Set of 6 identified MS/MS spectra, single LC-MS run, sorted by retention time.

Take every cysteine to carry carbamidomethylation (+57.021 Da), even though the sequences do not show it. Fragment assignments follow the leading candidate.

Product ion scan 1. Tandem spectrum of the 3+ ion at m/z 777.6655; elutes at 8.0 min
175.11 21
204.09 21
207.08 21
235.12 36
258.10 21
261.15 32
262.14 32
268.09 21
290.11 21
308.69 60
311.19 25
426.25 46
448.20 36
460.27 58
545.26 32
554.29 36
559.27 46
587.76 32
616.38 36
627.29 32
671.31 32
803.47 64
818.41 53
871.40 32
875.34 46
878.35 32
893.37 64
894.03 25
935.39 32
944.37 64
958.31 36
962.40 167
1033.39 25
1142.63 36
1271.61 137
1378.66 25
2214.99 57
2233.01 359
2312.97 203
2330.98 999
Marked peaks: 308.69 = y4²⁺; 460.27 = y3; 559.27 = y9²⁺; 616.38 = y4; 627.29 = y11-H2O²⁺; 818.41 = y6; 893.37 = b9; 962.40 = b10-H3PO4; 1271.61 = y11; 2330.98 = p
Leading candidate: ESSGGGFRDS[+79.9663]PGPSDSDRWVR, probability 0.90
Explained intensity: 52% | Cleavages seen: 6 of 20

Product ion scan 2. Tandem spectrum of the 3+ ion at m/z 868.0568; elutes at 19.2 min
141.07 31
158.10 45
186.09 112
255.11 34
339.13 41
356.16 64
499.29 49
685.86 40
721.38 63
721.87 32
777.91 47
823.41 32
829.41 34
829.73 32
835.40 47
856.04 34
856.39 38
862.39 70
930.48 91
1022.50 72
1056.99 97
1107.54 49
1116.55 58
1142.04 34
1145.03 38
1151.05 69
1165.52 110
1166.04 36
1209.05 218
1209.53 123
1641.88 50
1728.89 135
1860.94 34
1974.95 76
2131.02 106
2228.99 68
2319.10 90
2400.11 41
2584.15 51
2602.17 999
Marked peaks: 158.10 = a2; 186.09 = b2; 255.11 = b3-H2O; 356.16 = b4-H2O; 499.29 = y9²⁺; 685.86 = y13²⁺; 721.38 = y14²⁺; 777.91 = y15²⁺; 835.40 = p-H3PO4³⁺; 862.39 = p-NH3³⁺; 930.48 = y18²⁺; 1022.50 = y20-H3PO4²⁺; 1116.55 = y22-H3PO4²⁺; 1165.52 = y22²⁺; 1209.05 = y23²⁺; 1641.88 = y16; 1728.89 = y17; 1974.95 = y19; 2131.02 = y21-H3PO4; 2228.99 = y21; 2319.10 = y23-H3PO4; 2602.17 = p
Leading candidate: NASTSS[+79.9663]DMSSLASQGTPSNSAPLRR, probability 0.95
Explained intensity: 76% | Cleavages seen: 11 of 24

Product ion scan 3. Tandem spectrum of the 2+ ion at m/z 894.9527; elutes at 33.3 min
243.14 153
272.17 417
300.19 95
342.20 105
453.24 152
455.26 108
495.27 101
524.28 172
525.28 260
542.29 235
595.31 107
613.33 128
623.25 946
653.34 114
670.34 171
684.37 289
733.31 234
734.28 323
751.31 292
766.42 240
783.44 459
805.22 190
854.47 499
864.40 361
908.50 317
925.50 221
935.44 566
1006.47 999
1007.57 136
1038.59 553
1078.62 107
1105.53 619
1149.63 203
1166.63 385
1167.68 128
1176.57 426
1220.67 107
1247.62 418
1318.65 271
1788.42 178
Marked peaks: 272.17 = y2; 453.24 = b5-H2O; 524.28 = b6-H2O; 525.28 = b6-NH3; 542.29 = b6; 613.33 = b7; 623.25 = y5; 653.34 = y6-H3PO4; 684.37 = b8; 733.31 = y6-H2O; 734.28 = y6-NH3; 751.31 = y6; 766.42 = b9-NH3; 783.44 = b9; 854.47 = b10; 864.40 = y7; 908.50 = b11-NH3; 925.50 = b11; 935.44 = y8; 1006.47 = y9; 1007.57 = y10-H3PO4; 1038.59 = b12; 1078.62 = y11-H3PO4; 1105.53 = y10; 1149.63 = b13-NH3; 1166.63 = b13; 1176.57 = y11; 1220.67 = y13-H3PO4; 1247.62 = y12; 1318.65 = y13
Leading candidate: LAASQAAAVAAIQPSS[+79.9663]PR, probability 0.95
Explained intensity: 89% | Cleavages seen: 10 of 17

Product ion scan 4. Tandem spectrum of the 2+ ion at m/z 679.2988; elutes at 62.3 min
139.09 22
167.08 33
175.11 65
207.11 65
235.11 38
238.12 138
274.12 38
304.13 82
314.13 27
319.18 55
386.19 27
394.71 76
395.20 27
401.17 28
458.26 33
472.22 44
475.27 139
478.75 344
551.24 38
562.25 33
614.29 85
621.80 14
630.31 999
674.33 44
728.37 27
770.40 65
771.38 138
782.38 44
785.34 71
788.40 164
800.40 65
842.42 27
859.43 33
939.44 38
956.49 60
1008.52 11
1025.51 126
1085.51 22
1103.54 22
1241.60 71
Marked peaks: 207.11 = a2; 304.13 = b3-H3PO4; 386.19 = y7-NH3²⁺; 394.71 = y7²⁺; 401.17 = int PTDS; 472.22 = b5-H3PO4; 475.27 = y4; 478.75 = y9²⁺; 562.25 = y10²⁺; 614.29 = int PTDSGR; 630.31 = p-H3PO4²⁺; 674.33 = y6-NH3; 770.40 = y7-H2O; 771.38 = y7-NH3; 785.34 = b8-H3PO4; 788.40 = y7; 842.42 = y8-NH3; 859.43 = y8; 956.49 = y9; 1025.51 = y10-H3PO4; 1085.51 = b11-H3PO4
Leading candidate: SFS[+79.9663]PAPTDSGRR, probability 0.99
Explained intensity: 77% | Cleavages seen: 5 of 11

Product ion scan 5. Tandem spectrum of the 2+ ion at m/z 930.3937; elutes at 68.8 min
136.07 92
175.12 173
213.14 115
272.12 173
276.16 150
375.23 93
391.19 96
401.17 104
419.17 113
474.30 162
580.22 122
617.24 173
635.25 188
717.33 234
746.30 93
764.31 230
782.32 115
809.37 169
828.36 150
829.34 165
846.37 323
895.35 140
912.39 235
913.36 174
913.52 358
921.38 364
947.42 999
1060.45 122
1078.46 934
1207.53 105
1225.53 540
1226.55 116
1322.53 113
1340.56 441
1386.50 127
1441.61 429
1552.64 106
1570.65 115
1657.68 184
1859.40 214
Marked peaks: 175.12 = y1; 272.12 = b3-H2O; 276.16 = y2; 375.23 = y3; 401.17 = b4-H2O; 474.30 = y4; 617.24 = b6-H2O; 635.25 = b6; 717.33 = y5; 764.31 = b7-H2O; 782.32 = b7; 828.36 = y6-H2O; 829.34 = y13²⁺; 846.37 = y6; 895.35 = b8-H2O; 913.36 = b8; 921.38 = p-H2O²⁺; 947.42 = y7; 1060.45 = y8-H2O; 1078.46 = y8; 1207.53 = y9-H2O; 1225.53 = y9; 1322.53 = y10-H2O; 1340.56 = y10; 1386.50 = b11; 1441.61 = y11; 1552.64 = y12-H2O; 1570.65 = y12; 1657.68 = y13
Leading candidate: TTSETDFMTEY[+79.9663]VVTR, probability 0.99
Explained intensity: 81% | Cleavages seen: 13 of 14

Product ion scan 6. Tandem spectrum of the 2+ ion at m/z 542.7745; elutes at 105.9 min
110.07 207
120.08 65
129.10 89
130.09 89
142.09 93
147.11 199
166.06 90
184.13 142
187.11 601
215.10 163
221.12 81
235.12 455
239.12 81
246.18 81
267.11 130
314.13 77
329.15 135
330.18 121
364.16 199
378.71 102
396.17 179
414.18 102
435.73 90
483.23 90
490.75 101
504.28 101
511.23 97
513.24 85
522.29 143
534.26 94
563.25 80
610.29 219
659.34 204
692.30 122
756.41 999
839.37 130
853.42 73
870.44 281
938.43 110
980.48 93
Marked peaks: 110.07 = imm. H; 129.10 = y1-H2O; 130.09 = y1-NH3; 147.11 = y1; 187.11 = a2; 215.10 = b2; 235.12 = int PH; 246.18 = y2; 267.11 = int HE; 329.15 = b3; 330.18 = y5²⁺; 435.73 = y7²⁺; 504.28 = y4-H2O; 511.23 = int PHEF; 522.29 = y4; 534.26 = p-NH3²⁺; 563.25 = b5; 659.34 = y5; 692.30 = b6; 756.41 = y6; 839.37 = b7; 853.42 = y7-NH3; 870.44 = y7; 938.43 = b8
Leading candidate: DVNPHEFVK, probability 0.99
Explained intensity: 73% | Cleavages seen: 7 of 8

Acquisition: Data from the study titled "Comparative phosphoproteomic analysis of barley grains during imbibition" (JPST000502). Experimental condition: organism: Hordeum vulgare; strain: Golden Promise; material: embryo; extract: phosphopeptide enrichment (HAMMOC, titania). The proteins underwent trypsin digestion. The measurements were made on TripleTOF 5600.